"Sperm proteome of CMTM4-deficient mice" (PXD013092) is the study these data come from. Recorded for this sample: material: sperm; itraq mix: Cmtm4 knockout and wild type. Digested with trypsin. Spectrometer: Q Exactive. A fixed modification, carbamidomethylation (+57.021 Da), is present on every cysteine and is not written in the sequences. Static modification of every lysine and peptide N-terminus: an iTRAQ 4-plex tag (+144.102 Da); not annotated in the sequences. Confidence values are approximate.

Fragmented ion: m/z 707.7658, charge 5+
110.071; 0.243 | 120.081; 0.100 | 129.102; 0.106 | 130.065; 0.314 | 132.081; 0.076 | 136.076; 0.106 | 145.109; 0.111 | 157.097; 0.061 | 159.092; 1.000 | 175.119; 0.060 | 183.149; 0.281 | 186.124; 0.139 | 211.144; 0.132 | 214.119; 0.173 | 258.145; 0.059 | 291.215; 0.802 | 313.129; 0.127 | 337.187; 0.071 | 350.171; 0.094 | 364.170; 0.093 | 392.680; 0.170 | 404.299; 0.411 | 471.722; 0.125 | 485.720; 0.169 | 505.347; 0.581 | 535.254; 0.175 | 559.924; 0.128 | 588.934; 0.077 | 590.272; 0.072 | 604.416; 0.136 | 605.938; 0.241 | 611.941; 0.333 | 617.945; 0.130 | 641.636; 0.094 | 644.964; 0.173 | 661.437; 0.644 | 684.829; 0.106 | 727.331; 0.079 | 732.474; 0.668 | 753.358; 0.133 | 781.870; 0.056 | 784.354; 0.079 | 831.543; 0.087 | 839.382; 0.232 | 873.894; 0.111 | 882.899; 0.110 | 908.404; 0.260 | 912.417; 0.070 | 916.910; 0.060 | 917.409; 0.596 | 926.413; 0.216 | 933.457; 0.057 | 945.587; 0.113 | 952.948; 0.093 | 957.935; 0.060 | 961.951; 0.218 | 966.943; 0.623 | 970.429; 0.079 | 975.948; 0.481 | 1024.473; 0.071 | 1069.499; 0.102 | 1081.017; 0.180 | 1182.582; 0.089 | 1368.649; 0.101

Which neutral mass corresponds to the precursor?
M = (m/z − 1.00728) × 5 = 3533.793 Da.

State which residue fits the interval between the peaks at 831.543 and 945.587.
The residue matching the gap of 114.044 is asparagine (N), residue mass 114.043.

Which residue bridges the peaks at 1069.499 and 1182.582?
Gap of 113.083 observed, consistent with residue mass 113.084 for leucine or isoleucine (L/I).

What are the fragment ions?
291.215 [y(1)] | 404.299 [y(2)] | 505.347 [y(3)] | 604.416 [y(4)] | 661.437 [y(5)] | 732.474 [y(6)] | 831.543 [y(7)] | 945.587 [y(8)] | 590.272 [b(4)] | 727.331 [b(5)] | 364.170 [b(5)^2+] | 784.354 [b(6)] | 392.680 [b(6)^2+] | 970.429 [b(7)] | 485.720 [b(7)^2+] | 1069.499 [b(8)] | 535.254 [b(8)^2+] | 1182.582 [b(9)] | 1368.649 [b(11)] | 684.829 [b(11)^2+] | 753.358 [b(12)^2+] | 781.870 [b(13)^2+] | 839.382 [b(14)^2+] | 559.924 [b(14)^3+] | 882.899 [b(15)^2+] | 588.934 [b(15)^3+] | 926.413 [b(16)^2+] | 617.945 [b(16)^3+] | 975.948 [b(17)^2+] | 1024.473 [b(18)^2+] | 1081.017 [b(19)^2+] | 873.894 [b(15)-H2O^2+] | 917.409 [b(16)-H2O^2+] | 966.943 [b(17)-H2O^2+] | 129.102 [internal GV-CO] | 157.097 [internal GV] | 183.149 [internal PI-CO] | 186.124 [internal VN-CO] | 211.144 [internal PI] | 214.119 [internal VN] | 258.145 [internal GVT] | 110.071 [imm. H] | 159.092 [imm. W] | 145.109 [intact tag]

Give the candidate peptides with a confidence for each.
PTSCHGWVLGEHGDSSVPIWSGVNVAGVTLK (firm)

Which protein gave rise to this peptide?
L-lactate dehydrogenase C chain (Ldhc, P00342), residues 182 to 212.

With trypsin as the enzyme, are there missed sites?
Missed cleavages: none.

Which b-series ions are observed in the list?
b4, b5, b6, b7, b8, b9, b11, b12, b13, b14, b15, b16, b17, b18 and b19.